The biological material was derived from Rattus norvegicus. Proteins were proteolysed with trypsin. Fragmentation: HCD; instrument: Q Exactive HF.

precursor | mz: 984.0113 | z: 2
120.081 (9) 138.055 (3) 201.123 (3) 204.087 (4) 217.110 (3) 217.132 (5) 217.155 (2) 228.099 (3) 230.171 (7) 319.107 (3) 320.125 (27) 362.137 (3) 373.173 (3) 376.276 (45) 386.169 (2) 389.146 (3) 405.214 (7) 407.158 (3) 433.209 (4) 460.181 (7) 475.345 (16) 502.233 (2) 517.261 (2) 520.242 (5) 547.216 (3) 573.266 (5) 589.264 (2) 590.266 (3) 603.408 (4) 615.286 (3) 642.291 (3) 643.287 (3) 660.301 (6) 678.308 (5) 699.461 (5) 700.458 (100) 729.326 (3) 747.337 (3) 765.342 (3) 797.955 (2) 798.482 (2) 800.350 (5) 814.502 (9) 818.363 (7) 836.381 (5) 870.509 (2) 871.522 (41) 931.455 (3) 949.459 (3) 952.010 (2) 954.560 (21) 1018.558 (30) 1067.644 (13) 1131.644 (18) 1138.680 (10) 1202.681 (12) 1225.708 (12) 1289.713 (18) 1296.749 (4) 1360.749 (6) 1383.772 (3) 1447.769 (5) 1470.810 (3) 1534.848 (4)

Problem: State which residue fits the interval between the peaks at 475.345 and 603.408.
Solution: The gap comes to 128.063. The residue that fits is glutamine (Q), residue mass 128.059.

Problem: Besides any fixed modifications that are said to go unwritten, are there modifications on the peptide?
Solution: Yes, modified as follows: oxidation on M11 and a TMT 6/10/11-plex tag on K17.

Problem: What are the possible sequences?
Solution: FGDLSSASAIM(ox)GNPQVK(tmt)
Probability: 99%
Other possibilities: none in contention

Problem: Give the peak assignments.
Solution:
376.276: y1
475.345: y2
603.408: y3
700.458: y4
814.502: y5
871.522: y6
1018.558: y7
1131.644: y8
1202.681: y9
1289.713: y10
1360.749: y11
1447.769: y12
320.125: b3
433.209: b4
520.242: b5
678.308: b7
765.342: b8
836.381: b9
949.459: b10
954.560: y7-CH4SO
1067.644: y8-CH4SO
1138.680: y9-CH4SO
1225.708: y10-CH4SO
1296.749: y11-CH4SO
1470.810: y13-CH4SO
502.233: b5-H2O
589.264: b6-H2O
660.301: b7-H2O
747.337: b8-H2O
818.363: b9-H2O
931.455: b10-H2O
405.214: a4
952.010: precursor-CH4SO(2+)
201.123: int. LS
319.107: int. M(ox)GN
373.173: int. GDLS
120.081: imm. F
230.171: intact tag

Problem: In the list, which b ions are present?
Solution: b3, b4, b5, b7, b8, b9 and b10.